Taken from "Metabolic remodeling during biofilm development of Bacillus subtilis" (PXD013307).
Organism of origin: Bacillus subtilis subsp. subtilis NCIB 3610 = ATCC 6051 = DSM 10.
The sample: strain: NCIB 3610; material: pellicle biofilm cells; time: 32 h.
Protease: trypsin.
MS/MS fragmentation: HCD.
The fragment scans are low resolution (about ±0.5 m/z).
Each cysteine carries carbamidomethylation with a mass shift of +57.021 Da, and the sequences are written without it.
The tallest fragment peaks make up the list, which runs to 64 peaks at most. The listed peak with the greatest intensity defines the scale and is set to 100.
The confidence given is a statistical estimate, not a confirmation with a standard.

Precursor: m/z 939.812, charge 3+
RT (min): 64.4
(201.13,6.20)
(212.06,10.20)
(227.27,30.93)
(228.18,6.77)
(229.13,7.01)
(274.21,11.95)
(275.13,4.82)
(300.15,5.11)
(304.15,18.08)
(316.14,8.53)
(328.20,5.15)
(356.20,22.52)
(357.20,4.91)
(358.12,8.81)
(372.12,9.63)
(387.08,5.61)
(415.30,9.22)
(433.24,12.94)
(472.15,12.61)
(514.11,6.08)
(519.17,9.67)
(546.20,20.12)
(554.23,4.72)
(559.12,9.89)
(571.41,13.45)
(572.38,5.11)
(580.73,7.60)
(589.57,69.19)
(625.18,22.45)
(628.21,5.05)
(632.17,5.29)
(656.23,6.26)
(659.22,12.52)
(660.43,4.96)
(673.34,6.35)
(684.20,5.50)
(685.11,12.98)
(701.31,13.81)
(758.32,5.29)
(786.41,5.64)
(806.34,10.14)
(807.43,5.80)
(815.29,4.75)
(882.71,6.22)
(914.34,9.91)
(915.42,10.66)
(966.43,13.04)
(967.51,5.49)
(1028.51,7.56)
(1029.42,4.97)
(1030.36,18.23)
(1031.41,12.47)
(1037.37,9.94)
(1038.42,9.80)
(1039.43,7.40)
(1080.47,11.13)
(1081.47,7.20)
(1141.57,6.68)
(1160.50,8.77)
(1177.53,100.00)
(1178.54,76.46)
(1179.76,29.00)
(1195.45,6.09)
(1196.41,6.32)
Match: LLEPTFGGVNLEDIAAPNCFIIEER (prob. 99%)
Elemental formula: C126H197N31O40S; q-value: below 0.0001; From protein: Bifunctional malic/malolactic enzyme (ytsJ, O34962); Residues: 122-146; Protein's organism: Bacillus subtilis; Observed mass: 2816.414 Da; Order not shown by the fragments: L1-E3, P4-T5, E12-A16, E24-R25
Fragment matches: 227.27 -> b2 or b4++; 304.15 -> y2; 328.20 -> a3; 356.20 -> b3; 357.20 -> b3 iso1; 433.24 -> y3; 546.20 -> y4; 554.23 -> b5; 571.41 -> b11++; 589.57 -> y9++; 659.22 -> y5; 673.34 -> a6; 701.31 -> b6; 758.32 -> b7; 806.34 -> y6; 807.43 -> y6 iso1; 815.29 -> b8; 914.34 -> b9; 966.43 -> y7; 967.51 -> y7 iso1; 1028.51 -> b10; 1029.42 -> b10 iso1; 1030.36 -> y18++; 1080.47 -> y8; 1081.47 -> y8 iso1; 1141.57 -> b11; 1160.50 -> y9-NH3; 1177.53 -> y9; 1178.54 -> y9 iso1